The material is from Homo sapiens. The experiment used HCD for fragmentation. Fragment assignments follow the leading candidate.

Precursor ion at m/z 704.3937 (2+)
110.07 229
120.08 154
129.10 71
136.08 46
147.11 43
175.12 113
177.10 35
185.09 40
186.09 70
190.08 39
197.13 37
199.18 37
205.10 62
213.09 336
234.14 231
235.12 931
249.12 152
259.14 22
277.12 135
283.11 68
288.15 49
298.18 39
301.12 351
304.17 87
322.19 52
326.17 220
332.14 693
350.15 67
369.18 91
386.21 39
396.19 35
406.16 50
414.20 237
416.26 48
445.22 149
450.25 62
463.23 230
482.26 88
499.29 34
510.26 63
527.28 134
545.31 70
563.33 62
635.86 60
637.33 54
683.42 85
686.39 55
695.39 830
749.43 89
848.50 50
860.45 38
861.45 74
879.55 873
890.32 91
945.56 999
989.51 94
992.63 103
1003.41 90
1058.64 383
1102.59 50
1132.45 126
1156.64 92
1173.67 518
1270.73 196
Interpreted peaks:
* 175.12 = y1+
* 450.25 = y4+
* 563.33 = y5+
* 749.43 = y7+
* 848.50 = y8+
* 945.56 = y9+
* 1058.64 = y10+
* 1173.67 = y11+
* 1270.73 = y12+
* 635.86 = y12++
* 235.12 = b2+
* 350.15 = b3+
* 463.23 = b4+
* 1156.64 = y11-NH3+
* 332.14 = b3-H2O+
* 445.22 = b4-H2O+
* 695.39 = precursor-H2O++
* 177.10 = FG-CO internal
* 185.09 = PD-CO internal
* 197.13 = PV internal
* 205.10 = FG internal
* 213.09 = PD internal
* 326.17 = PDI internal
* 110.07 = imm H
* 120.08 = imm F
Best candidate: HPDIPVSVIFGAR
Probability: 0.99
Competing matches: none in contention
Modifications: none; Chemical formula: C65H102N18O17; Bonds covered: 9 of 12; From protein: 1-acylglycerol-3-phosphate O-acyltransferase ABHD5 (ABHD5, Q8WTS1); Measured neutral mass: 1406.773 Da; Residues whose order the peaks leave open: S7-V8, F10-A12